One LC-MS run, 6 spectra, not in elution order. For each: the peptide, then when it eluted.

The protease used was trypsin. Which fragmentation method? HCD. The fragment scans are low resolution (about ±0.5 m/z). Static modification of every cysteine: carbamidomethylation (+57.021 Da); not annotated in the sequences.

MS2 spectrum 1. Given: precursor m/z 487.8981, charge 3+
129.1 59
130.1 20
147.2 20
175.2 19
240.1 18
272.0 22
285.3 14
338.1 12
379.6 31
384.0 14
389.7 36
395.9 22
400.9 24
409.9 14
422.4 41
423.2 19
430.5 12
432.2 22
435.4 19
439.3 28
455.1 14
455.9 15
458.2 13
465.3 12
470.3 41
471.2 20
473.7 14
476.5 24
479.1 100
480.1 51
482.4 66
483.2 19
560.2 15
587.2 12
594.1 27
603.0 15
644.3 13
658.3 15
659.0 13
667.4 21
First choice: KEQEEEEQKER, high
Fragment assignments:
y1	175.2
y3	432.2
y4	560.2
y6++	409.9
y9++	603.0
y10++	667.4
b2-H2O	240.1
b5 or b10++	644.3
RT (min): 22.1

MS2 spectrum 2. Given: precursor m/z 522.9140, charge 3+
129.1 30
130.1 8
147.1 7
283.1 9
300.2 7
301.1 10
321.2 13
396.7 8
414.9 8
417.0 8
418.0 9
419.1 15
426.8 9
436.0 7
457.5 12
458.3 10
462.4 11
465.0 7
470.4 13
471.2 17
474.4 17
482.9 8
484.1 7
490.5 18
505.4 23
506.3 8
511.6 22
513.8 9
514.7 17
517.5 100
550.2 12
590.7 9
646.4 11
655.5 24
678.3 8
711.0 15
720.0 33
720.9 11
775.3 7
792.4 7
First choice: KEESETANKNDSSK, high
Fragment assignments:
y1	147.1
y3	321.2
y5	550.2
y6	678.3
y7	792.4
y7++	396.7
y9++	482.9
y11++	590.7
y12++	655.5
y13++	720.0
b7	775.3
y1-H2O	129.1
b13++ or y13-H2O++	711.0
RT (min): 21.4

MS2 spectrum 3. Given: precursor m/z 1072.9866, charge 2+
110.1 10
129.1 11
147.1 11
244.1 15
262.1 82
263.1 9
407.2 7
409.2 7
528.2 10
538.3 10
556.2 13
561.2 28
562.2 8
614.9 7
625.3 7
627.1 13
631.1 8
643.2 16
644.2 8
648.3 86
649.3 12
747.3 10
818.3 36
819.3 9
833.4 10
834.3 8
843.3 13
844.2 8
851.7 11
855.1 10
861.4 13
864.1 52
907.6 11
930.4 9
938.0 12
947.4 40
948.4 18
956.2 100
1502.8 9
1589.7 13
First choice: FSPSHSSMSHLEAVSPSDSR, high
Fragment assignments:
y2	262.1
y5	561.2
y6	648.3
y7	747.3
y8	818.3
y9	947.4
y14	1502.8
y15	1589.7
y16++	864.1
y17++	907.6
y18++	956.2
b5	556.2
b6	643.2
b8	861.4
b9	948.4
y2-H2O	244.1
y6-NH3	631.1
y16-H2O++	855.1
b5-H2O	538.3
b6-H2O	625.3
b8-H2O	843.3
a5	528.2
a8	833.4
b9-H2O or y9-NH3	930.4
Imm-H	110.1
y5 isotope	562.2
b6 isotope	644.2
y6 isotope	649.3
y8 isotope	819.3
b8-H2O isotope	844.2
RT (min): 65.9

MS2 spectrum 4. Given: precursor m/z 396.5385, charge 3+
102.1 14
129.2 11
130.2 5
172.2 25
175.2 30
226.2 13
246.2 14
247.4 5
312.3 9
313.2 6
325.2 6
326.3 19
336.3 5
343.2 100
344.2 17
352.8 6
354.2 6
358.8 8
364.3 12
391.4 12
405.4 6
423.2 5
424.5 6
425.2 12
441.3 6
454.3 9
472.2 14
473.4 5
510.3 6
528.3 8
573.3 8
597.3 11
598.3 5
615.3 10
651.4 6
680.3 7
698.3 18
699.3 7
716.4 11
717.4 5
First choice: KPQSSSTEPAR, high
Fragment assignments:
y1	175.2
y2	246.2
y3	343.2
y3++	172.2
y4	472.2
y5	573.3
b2	226.2
b3	354.2
b4	441.3
b5	528.3
b6	615.3
b7	716.4
b7++	358.8
y3-H2O	325.2
y4-H2O	454.3
b3-H2O	336.3
b5-H2O	510.3
b6-H2O	597.3
b7-H2O	698.3
y4 isotope	473.4
b7 isotope	717.4
RT (min): 23.3

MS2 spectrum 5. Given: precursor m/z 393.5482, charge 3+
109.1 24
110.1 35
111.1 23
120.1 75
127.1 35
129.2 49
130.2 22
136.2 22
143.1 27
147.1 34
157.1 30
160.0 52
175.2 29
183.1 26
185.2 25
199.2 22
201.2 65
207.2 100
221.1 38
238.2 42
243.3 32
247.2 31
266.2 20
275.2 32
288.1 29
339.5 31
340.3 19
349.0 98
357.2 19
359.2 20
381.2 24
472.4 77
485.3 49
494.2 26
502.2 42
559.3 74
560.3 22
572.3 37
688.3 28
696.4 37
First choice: SFTFHSALIR, high
Fragment assignments:
y1	175.2
y2	288.1
y4	472.4
y5	559.3
y6	696.4
y6++	349.0
y1-H2O	157.1
a2	207.2
Imm-H	110.1
Imm-F	120.1
y5 isotope	560.3
RT (min): 85.1

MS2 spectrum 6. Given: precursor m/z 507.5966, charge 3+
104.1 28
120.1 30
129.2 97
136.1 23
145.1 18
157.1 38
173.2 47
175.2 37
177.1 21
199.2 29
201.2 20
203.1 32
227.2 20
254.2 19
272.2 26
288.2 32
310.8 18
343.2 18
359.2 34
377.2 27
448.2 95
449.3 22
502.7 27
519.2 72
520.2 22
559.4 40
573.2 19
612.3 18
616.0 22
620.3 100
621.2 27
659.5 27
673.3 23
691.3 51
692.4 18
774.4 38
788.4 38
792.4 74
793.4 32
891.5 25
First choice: GVMAVTAVTATAASDR, high
Fragment assignments:
y1	175.2
y3	377.2
y4	448.2
y5	519.2
y6	620.3
y6++	310.8
y7	691.3
y8	792.4
y9	891.5
b2	157.1
b3	288.2
b4	359.2
b6	559.4
y2-H2O	272.2
y7-H2O	673.3
b7-H2O	612.3
a2	129.2
Imm-M	104.1
y4 isotope	449.3
y5 isotope	520.2
y6 isotope	621.2
y7 isotope	692.4
y8 isotope	793.4
RT (min): 93.8